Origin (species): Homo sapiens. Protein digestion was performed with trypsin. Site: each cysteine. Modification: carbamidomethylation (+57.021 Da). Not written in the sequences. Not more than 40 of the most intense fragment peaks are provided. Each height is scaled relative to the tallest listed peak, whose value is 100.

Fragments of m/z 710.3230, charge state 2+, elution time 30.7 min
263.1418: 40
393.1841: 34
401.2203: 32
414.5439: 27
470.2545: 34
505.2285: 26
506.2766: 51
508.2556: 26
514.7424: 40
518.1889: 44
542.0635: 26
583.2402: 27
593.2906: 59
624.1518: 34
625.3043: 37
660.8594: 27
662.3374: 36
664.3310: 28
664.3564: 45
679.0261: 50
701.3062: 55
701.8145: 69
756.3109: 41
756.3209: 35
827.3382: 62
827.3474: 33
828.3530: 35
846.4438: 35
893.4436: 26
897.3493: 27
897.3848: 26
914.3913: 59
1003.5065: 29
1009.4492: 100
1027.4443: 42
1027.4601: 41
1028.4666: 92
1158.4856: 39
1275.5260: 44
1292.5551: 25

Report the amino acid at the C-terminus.
Lysine, symbol K.

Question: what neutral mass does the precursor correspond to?
Subtract 1.00728 from the m/z and multiply the result by 2: 1418.631 Da.

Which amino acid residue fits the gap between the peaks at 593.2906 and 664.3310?
They sit 71.0404 apart, and that matches alanine (A) (residue mass 71.0371).

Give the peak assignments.
y3 = 393.1841 | y5 = 593.2906 | y6 = 664.3310 | b5 = 756.3109 | b6 = 827.3474 | b7 = 914.3913 | b8 = 1027.4601 | b9 = 1158.4856 | b7-NH3 = 897.3493 | b8-H2O = 1009.4492 | b8-H2O^2+ = 505.2285 | precursor-H2O^2+ = 701.3062 | precursor-NH3^2+ = 701.8145 | b6 13C = 828.3530

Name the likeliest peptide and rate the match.
- Y(ph)RENIASLMDK | 0.99

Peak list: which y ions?
y3, y5 and y6.

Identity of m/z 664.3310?
The ion at m/z 664.3310 is y6, corresponding to the last 6 residues (ASLMDK), charge 1+.

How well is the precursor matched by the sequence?
Calculation gives m/z 710.3205, hence an error of +3.5 ppm.